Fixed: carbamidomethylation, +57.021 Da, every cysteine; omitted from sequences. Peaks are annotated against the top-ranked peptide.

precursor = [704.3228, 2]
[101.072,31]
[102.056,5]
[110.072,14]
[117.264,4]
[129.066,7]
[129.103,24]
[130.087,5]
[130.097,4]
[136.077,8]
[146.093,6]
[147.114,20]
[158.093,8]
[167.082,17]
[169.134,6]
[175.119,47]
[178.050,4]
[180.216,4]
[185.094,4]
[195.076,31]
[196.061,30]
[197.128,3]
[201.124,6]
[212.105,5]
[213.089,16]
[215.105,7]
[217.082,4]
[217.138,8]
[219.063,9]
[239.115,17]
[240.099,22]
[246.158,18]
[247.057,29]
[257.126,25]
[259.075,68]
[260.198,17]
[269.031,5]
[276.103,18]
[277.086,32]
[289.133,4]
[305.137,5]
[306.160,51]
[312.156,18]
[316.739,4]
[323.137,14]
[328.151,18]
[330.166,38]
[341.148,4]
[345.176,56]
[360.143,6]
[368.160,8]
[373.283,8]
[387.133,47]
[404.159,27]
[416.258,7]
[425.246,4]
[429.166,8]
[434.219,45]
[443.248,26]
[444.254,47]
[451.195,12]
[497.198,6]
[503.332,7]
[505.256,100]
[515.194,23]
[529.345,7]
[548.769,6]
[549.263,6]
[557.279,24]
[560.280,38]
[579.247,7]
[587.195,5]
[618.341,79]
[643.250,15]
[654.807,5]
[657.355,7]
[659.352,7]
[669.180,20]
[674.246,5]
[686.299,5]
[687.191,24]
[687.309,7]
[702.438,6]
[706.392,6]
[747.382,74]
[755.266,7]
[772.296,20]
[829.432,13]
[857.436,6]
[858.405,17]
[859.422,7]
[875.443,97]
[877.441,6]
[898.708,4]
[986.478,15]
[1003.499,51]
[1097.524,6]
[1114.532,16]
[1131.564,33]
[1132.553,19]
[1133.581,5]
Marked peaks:
- 175.119: y1
- 306.160: y2
- 434.219: y3
- 505.256: y4
- 618.341: y5
- 747.382: y6
- 875.443: y7
- 1003.499: y8
- 1131.564: y9
- 277.086: b2
- 158.093: y1-17
- 289.133: y2-17
- 857.436: y7-18
- 986.478: y8-17
- 1114.532: y9-17
- 557.279: y9-18^2
- 213.089: b2-64
- 259.075: b2-18
- 341.148: b3-64
- 387.133: b3-18
- 515.194: b4-18
- 643.250: b5-18
- 772.296: b6-18
- 102.056: a1
- 257.126: int. QQ
- 276.103: int. M(ox)Q
- 404.159: int. M(ox)QQ
- 101.072: imm(Q)
Top candidate: EM(ox)QQQELAQMR (secure)
Calculated mass: 1406.6282 Da
Explained intensity: 53%
Backbone bonds with an ion: 9 of 10
Observed mass: 1406.631 Da
Order not fixed by the main ion series: E1-M2

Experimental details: Organism(s): Homo sapiens. Sample conditions: treatment: SP1 motif DNA; method: label-free. The protease here was trypsin. Peptides were fragmented with HCD.